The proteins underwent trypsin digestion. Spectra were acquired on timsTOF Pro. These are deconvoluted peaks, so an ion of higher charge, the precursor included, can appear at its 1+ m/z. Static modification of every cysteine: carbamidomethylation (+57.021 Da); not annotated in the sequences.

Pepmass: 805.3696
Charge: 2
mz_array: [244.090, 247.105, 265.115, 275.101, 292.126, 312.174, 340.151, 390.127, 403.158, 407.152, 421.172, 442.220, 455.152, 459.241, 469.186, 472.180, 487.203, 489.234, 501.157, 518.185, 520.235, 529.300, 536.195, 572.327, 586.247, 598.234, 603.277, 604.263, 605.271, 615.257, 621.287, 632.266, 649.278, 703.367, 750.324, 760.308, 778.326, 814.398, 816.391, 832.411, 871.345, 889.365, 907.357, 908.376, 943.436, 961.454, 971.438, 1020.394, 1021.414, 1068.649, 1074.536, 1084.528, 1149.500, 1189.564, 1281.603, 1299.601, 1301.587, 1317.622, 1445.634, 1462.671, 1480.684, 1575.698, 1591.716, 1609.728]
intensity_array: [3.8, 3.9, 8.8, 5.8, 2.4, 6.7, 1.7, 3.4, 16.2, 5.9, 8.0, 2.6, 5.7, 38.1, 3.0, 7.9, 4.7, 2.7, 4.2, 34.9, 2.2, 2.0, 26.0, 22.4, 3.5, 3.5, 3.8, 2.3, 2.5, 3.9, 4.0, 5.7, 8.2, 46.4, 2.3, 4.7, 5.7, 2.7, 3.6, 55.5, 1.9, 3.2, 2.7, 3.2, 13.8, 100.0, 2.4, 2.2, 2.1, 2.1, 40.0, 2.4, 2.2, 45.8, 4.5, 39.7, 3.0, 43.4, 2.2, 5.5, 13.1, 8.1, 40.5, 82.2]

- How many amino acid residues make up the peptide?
  Peptide length = 12 residues.

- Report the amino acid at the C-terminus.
  The residue is arginine (R).

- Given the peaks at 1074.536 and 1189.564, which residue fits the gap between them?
  The step is 115.028; aspartate (D) has residue mass 115.027 and matches it.

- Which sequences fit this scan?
  EYQDIEEMIFHR
Assignment confidence: 99%

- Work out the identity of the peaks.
  961.454 = y7, 1609.728 = p, 832.411 = y6, 703.367 = y5, 1189.564 = y9, 1317.622 = y10, 1074.536 = y8, 1299.601 = y10-H2O, 459.241 = y3, 518.185 = b4-H2O, 536.195 = b4, 572.327 = y4, 403.158 = b3-H2O, 943.436 = y7-H2O, 1480.684 = y11, 265.115 = a2, 649.278 = b5, 421.172 = b3, 312.174 = y2, 407.152 = internal-YQD, 275.101 = b2-H2O, 778.326 = b6, 1462.671 = y11-H2O, 760.308 = b6-H2O, 487.203 = internal-DIEE, 621.287 = a5, 244.090 = internal-QD, 889.365 = b7-H2O, 907.357 = b7, 814.398 = y6-H2O, 442.220 = y3-NH3, 292.126 = internal-YQ, 750.324 = a6, 1020.394 = b8-H2O, 520.235 = internal-YQDI

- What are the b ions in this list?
  b3, b4, b5, b6 and b7.

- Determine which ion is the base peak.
  Assignment for m/z 961.454: y7, i.e. the last 7 residues (EEMIFHR), charge 1+.

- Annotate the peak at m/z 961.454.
  m/z 961.454: y7, the last 7 residues (EEMIFHR), charge 1+.